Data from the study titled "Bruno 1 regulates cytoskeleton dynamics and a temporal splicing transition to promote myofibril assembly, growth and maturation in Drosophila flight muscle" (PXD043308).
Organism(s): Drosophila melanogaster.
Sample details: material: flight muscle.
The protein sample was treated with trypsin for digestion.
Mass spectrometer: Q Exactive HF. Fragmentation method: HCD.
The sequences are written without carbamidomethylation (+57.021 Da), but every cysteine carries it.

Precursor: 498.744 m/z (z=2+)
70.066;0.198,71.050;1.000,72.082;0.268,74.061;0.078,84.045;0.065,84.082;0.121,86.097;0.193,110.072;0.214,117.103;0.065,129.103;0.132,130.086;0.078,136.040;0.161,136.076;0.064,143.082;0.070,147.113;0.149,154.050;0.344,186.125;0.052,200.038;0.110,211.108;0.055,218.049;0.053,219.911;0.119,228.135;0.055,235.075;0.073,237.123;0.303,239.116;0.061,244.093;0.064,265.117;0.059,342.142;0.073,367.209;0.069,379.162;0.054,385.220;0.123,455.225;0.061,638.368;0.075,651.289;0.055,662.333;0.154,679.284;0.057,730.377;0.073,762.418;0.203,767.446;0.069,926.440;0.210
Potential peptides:
1. SM(ox)PTFAQAK [90%]
Mods: oxidation on M2
Chemical formula: C43H69N11O14S
Theoretical neutral mass: 995.4746 Da
Bonds covered: 4 of 8
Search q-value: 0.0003
From protein: RE03785p (Ugt37D1, Q8SZD9)
Protein positions: 246-254
Taxon: Drosophila melanogaster
Order not fixed by the main ion series: P3-A6, Q7-A8
Peaks accounted for:
70.066;0.198 (immonium P),71.050;1.000 (unknown),72.082;0.268 (unknown),74.061;0.078 (immonium T),84.045;0.065 (immonium Q-NH3),84.082;0.121 (immonium K-NH3),86.097;0.193 (unknown),110.072;0.214 (unknown),117.103;0.065 (unknown),129.103;0.132 (y1-H2O),130.086;0.078 (y1-NH3),136.040;0.161 (unknown),136.076;0.064 (unknown),143.082;0.070 (unknown),147.113;0.149 (y1),154.050;0.344 (unknown),186.125;0.052 (unknown),200.038;0.110 (unknown),211.108;0.055 (unknown),218.049;0.053 (unknown),219.911;0.119 (unknown),228.135;0.055 (unknown),235.075;0.073 (b2),237.123;0.303 (unknown),239.116;0.061 (unknown),244.093;0.064 (unknown),265.117;0.059 (unknown),342.142;0.073 (unknown),367.209;0.069 (unknown),379.162;0.054 (unknown),385.220;0.123 (unknown),455.225;0.061 (y8^2),638.368;0.075 (unknown),651.289;0.055 (b6),662.333;0.154 (unknown),679.284;0.057 (unknown),730.377;0.073 (unknown),762.418;0.203 (y7),767.446;0.069 (unknown),926.440;0.210 (unknown)